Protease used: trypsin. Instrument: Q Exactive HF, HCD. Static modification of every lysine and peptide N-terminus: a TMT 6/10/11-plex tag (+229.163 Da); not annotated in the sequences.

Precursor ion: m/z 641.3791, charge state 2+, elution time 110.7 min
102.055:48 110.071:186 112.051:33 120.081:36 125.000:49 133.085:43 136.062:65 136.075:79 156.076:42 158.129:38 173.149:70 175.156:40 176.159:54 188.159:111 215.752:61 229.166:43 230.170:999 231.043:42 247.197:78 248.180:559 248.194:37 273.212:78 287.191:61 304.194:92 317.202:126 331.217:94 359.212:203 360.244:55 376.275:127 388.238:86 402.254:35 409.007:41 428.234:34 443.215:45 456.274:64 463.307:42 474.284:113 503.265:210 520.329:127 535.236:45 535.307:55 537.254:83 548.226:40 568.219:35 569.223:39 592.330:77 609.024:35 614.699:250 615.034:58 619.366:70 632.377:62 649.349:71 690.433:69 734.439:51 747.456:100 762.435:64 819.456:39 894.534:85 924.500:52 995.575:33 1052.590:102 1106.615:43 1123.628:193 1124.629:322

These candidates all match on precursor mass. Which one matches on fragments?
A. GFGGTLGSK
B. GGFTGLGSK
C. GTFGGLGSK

Answer: C (GTFGGLGSK). Per candidate, the matched b and y ions number 8 for A, 10 for B and 14 for C.

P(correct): 99%
Peak identities: 376.275 (y1+); 463.307 (y2+); 520.329 (y3+); 690.433 (y5+); 747.456 (y6+); 894.534 (y7+); 995.575 (y8+); 287.191 (b1+); 388.238 (b2+); 535.307 (b3+); 592.330 (b4+); 649.349 (b5+); 762.435 (b6+); 819.456 (b7+); 360.244 (a2+); 734.439 (a6+); 632.377 (precursor-H2O++); 120.081 (immonium F); 230.170 (intact tag)